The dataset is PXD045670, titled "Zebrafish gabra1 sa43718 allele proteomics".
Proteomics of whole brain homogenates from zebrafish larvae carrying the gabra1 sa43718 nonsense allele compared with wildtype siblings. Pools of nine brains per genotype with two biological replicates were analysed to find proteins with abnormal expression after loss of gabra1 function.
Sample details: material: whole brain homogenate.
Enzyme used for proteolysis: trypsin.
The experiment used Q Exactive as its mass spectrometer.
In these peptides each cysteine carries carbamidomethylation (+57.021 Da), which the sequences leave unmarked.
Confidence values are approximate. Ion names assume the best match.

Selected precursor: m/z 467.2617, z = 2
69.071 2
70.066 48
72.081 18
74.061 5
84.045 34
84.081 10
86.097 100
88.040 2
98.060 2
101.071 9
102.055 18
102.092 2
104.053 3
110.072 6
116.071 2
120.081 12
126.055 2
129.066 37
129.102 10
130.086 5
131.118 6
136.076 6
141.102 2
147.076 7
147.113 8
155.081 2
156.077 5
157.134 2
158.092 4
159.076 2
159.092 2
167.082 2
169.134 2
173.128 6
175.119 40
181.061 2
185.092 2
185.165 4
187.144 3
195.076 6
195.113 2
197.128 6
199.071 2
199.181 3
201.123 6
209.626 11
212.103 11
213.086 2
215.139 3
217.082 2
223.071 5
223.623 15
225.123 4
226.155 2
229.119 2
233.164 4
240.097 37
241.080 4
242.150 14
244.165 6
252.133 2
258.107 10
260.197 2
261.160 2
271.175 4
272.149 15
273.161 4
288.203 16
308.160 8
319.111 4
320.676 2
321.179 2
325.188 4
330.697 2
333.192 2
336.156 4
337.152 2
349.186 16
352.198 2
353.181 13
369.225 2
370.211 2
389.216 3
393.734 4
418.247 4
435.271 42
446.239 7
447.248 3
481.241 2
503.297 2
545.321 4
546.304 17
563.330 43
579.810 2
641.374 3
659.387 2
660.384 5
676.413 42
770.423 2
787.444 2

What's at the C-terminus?
The residue is arginine (R).

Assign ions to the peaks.
84.045 imm E-H2O, 86.097 imm L/I, 101.071 imm Q, 102.055 a1, 120.081 imm F, 158.092 y1-NH3, 175.119 y1, 233.164 FI-CO internal, 240.097 b2-H2O, 241.080 b2-NH3, 242.150 QL internal, 258.107 b2, 261.160 FI internal, 271.175 y2-NH3, 288.203 y2, 353.181 b3-H2O, 370.211 QLQ internal, 389.216 LQF internal, 418.247 y3-NH3, 435.271 y3, 481.241 b4-H2O, 545.321 y4-H2O, 546.304 y4-NH3, 563.330 y4, 659.387 y5-NH3, 676.413 y5, 787.444 y6-NH3

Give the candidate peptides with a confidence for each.
EQLQFIR 0.99

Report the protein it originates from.
Cytochrome c oxidase assembly factor 3 homolog, mitochondrial (coa3a, A8KB87), residues 27 to 33.

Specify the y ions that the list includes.
y1, y2, y3, y4 and y5.

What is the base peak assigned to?
m/z: 86.097 | Ion: imm L/I | Description: the immonium ion of leucine or isoleucine

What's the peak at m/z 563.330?
The m/z 563.330 peak is y4, meaning the last 4 residues (QFIR), charge 1+.